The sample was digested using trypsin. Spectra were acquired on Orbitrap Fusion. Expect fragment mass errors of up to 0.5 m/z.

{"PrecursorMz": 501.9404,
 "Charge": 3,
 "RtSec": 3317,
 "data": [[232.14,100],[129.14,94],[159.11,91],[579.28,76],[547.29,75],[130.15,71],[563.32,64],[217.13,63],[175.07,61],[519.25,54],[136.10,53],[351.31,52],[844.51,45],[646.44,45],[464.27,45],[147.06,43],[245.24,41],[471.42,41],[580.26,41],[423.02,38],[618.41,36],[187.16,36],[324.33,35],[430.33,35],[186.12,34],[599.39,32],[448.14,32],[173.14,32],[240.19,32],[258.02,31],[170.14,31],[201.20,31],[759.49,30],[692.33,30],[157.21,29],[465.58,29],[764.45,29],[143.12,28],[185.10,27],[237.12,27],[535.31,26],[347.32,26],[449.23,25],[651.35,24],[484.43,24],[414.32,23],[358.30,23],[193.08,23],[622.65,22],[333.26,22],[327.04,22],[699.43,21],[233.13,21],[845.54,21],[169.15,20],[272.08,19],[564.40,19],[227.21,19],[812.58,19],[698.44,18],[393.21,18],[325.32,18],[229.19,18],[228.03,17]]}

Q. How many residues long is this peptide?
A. Peptide length = 13 residues.

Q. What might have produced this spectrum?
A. VHNLVPPEVWSAR
Match probability: 99%

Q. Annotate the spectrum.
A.
- 157.21: y1-H2O
- 159.11: immonium W
- 175.07: y1
- 229.19: y2-NH3
- 237.12: b2
- 333.26: y3
- 351.31: b3
- 423.02: y7^2
- 464.27: b4
- 471.42: y8^2
- 484.43: b9-H2O^2
- 519.25: y4
- 535.31: a5
- 563.32: b5
- 564.40: b5+i
- 618.41: y5
- 844.51: y7
- 845.54: y7+i

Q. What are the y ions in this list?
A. y1, y3, y4, y5, y7 and y8.

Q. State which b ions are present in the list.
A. b2, b3, b4 and b5.

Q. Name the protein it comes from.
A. Polyphosphate kinase-2-related domain-containing protein (MSMEI_0893, I7FEU6), residues 161 to 173; the same sequence is also encoded elsewhere (other genes: 1).